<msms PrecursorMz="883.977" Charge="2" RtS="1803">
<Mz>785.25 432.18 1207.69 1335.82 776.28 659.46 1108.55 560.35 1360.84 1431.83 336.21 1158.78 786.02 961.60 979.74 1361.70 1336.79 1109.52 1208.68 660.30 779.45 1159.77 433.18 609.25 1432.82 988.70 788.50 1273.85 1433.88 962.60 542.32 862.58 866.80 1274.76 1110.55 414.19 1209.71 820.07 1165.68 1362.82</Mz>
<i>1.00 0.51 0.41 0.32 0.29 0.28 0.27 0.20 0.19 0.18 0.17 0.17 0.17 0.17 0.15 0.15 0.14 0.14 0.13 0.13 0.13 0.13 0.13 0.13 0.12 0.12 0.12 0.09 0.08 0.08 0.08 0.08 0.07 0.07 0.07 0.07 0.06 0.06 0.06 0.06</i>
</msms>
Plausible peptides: {"VVHASDK(+42.01)TVEVKPGMK": "99%"}
Calculated monoisotopic mass: 1765.9397 Da; Matched intensity: 83%; Bonds covered: 10 of 15; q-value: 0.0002; Observed mass: 1765.939 Da
Interpreted peaks: 785.25 y14(2+), 432.18 y4, 1207.69 b11, 1335.82 b12, 659.46 y6, 1108.55 b10, 560.35 y5, 1360.84 y12, 1431.83 y13, 336.21 b3, 1158.78 y10, 961.60 b9-H2O, 1361.70 y12 M+1, 1336.79 b12 M+1, 1109.52 b10 M+1, 1208.68 b11 M+1, 660.30 y6 M+1, 779.45 b7, 1159.77 y10 M+1, 433.18 y4 M+1, 609.25 b6, 988.70 y9, 788.50 y7, 1273.85 y11, 962.60 b9-H2O M+1, 542.32 y5-H2O, 862.58 b8-H2O, 1274.76 y11 M+1, 414.19 y4-H2O

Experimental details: The digest was prepared with trypsin. MS instrument: LTQ Orbitrap Elite | fragmentation: CID. MS2 resolution: low (0.5 m/z tolerance).